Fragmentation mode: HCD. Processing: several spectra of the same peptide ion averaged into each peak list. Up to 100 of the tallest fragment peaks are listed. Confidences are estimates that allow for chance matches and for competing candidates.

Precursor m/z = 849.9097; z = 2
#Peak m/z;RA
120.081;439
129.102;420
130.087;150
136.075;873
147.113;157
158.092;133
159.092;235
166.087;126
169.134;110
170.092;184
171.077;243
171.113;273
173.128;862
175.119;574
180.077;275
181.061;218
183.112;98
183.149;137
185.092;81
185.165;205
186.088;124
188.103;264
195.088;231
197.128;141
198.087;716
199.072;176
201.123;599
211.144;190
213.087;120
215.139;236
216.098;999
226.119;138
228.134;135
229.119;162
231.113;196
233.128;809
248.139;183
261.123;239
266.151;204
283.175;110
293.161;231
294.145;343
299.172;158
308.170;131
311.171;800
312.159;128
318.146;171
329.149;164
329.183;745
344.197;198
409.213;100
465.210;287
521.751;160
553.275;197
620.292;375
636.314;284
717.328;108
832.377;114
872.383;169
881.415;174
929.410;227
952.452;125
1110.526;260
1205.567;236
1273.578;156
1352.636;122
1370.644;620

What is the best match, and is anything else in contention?
QSLPYGTASGTHGLYF
How sure: 0.99

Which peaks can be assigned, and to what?
- immonium F, 120.081
- immonium Y, 136.075
- y1, 166.087
- int(GL), 171.113
- int(SL-CO), 173.128
- int(SL-H2O), 183.112
- int(LP-CO), 183.149
- a2, 188.103
- int(HG), 195.088
- b2-H2O, 198.087
- b2-NH3, 199.072
- int(SL), 201.123
- int(LP), 211.144
- b2, 216.098
- int(PY-CO), 233.128
- int(PY), 261.123
- int(HGL), 308.170
- b3-H2O, 311.171
- b3-NH3, 312.159
- int(PYG), 318.146
- y2, 329.149
- b3, 329.183
- b4-NH3, 409.213
- b13-H2O++, 620.292
- y5, 636.314
- y8, 881.415
- y9, 952.452
- y11, 1110.526
- y12, 1273.578

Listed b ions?
b2 and b3.

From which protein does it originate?
Dye-decolorizing peroxidase YfeX (yfeX, P76536), residues 233 to 248.